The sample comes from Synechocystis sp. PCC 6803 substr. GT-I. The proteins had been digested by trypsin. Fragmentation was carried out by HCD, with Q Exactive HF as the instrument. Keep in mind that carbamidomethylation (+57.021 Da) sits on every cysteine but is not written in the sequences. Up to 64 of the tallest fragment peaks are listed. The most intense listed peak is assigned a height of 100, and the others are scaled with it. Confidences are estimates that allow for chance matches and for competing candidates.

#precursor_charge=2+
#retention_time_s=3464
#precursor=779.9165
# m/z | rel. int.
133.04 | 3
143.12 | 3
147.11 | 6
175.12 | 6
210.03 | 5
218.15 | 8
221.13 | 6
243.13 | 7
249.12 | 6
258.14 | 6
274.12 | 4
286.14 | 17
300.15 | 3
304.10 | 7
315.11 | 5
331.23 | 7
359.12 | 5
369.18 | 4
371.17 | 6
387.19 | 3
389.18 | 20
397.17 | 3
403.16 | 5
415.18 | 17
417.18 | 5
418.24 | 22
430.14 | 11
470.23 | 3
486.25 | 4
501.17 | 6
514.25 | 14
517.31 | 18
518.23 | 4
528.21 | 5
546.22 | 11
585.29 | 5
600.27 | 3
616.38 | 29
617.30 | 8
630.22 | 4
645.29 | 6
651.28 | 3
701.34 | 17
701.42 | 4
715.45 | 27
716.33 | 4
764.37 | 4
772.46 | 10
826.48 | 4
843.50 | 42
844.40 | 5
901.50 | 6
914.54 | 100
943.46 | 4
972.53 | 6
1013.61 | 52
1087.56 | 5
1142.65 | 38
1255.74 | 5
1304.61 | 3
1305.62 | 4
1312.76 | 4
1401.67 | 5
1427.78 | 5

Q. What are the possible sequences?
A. {"MN[Deamidated]GLEVAQVVVGSVR": 0.99}

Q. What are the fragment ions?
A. 914.54 y9, 1013.61 y10, 843.50 y8, 1142.65 y11, 616.38 y6, 715.45 y7, 418.24 y4, 389.18 a4, 517.31 y5, 415.18 internal-N[Deamidated]GLE, 286.14 internal-N[Deamidated]GL, 546.22 b5, 617.30 a6, 304.10 b3, 243.13 internal-LE, 645.29 b6, 175.12 y1, 1427.78 y14, 528.21 b5-H2O, 417.18 b4, 1255.74 y12, 518.23 a5, 1312.76 y13, 826.48 y8-NH3, 943.46 b9, 716.33 b7, 300.15 internal-GLE

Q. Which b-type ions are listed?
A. b3, b4, b5, b6, b7 and b9.

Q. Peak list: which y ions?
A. y1, y4, y5, y6, y7, y8, y9, y10, y11, y12, y13 and y14.